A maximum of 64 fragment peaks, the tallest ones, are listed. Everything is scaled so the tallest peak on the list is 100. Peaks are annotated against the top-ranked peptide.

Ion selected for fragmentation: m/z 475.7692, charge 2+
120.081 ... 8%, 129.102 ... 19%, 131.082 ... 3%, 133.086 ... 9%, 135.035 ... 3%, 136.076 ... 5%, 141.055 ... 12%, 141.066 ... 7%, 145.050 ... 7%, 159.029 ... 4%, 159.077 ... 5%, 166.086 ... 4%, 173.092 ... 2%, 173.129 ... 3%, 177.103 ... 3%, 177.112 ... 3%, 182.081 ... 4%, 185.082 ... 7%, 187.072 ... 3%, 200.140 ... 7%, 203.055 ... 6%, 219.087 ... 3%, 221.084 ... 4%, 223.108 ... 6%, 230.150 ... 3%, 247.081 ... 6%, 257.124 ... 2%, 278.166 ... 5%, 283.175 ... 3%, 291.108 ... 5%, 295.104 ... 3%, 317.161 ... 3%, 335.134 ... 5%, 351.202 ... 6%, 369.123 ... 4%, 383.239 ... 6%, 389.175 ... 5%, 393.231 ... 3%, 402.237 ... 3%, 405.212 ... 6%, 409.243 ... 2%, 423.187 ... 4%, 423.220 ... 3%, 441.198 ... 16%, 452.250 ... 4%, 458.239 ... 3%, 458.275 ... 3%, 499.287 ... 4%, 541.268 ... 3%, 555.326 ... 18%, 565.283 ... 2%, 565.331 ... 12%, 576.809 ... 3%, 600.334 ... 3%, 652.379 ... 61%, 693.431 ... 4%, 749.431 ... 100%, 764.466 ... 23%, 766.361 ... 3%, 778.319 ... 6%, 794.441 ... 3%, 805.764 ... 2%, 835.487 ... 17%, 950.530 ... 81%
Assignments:
y1	166.086
y2	223.108
y3	351.202
y4	452.250
y5	565.331
y5(2+)	283.175
y6	693.431
y7	764.466
b2	187.072
b5	499.287
b6	600.334
b8(2+)	393.231
a2	159.077
p	950.530
immonium F	120.081
Possible identities:
  GEAKLTKGF, 99%
Share of listed intensity explained: 29% | Bonds covered: 7 of 8 | Measured neutral mass: 949.524 Da

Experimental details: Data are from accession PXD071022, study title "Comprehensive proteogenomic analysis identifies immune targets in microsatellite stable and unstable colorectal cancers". Origin (species): Homo sapiens. Recorded for this sample: material: primary tumor tissue (colon); clinical group: colorectal signet ring cell carcinoma; extract: HLA class I peptides (W6/32 immunoprecipitation). The peptides were analyzed without enzymatic digestion. Data acquired on Orbitrap Ascend.